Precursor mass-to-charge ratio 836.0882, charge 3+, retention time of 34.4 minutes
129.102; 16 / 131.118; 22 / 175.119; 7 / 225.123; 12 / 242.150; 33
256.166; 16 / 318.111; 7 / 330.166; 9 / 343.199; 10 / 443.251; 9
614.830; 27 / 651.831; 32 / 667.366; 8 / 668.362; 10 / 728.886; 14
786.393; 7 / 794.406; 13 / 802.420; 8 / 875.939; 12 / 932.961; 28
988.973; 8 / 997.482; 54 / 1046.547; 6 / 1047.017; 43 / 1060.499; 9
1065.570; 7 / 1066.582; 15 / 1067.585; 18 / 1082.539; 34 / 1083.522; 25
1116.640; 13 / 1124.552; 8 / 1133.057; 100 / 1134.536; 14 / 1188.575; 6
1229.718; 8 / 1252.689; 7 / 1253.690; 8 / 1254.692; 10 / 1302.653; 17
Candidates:
1. LQTAVENYMLDNGRVPVAWSSR (99%)
Modifications: none | Elemental formula: C109H172N32O34S | Error: -0.3 ppm | Bond coverage: 11 of 21 | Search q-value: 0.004 | Source protein: Prepilin-type N-terminal cleavage/methylation domain-containing protein (Amuc_0745, B2UQ46) | Position in protein: 55-76 | Taxon: Akkermansia muciniphila | Observed mass: 2505.243 Da | Peptide ends: one end was not made by the enzyme | Order not fixed by the main ion series: L1-Q2, L10-D11, N12-V15, P16-S21
Interpreted peaks:
* 1133.057 = y20²⁺
* 997.482 = y17²⁺
* 1047.017 = y18²⁺
* 1082.539 = y19²⁺
* 242.150 = b2
* 932.961 = y16²⁺
* 614.830 = y11²⁺
* 728.886 = y13²⁺
* 794.406 = y14²⁺
* 875.939 = y15²⁺
* 225.123 = b2-NH3
* 343.199 = b3
* 802.420 = y7
* 1124.552 = y20-NH3²⁺
* 988.973 = y17-NH3²⁺
* 175.119 = y1
* 1188.575 = y21-NH3²⁺

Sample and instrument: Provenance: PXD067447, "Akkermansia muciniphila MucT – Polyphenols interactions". Origin (species): Akkermansia muciniphila ATCC BAA-835. Recorded for this sample: strain: MucT (ATCC BAA-835); material: cells; medium: basal medium; treatment: vehicle control; time: 12 h. Enzymatic digestion was performed using trypsin. Instrument: Orbitrap Exploris 480 (fragmentation by HCD).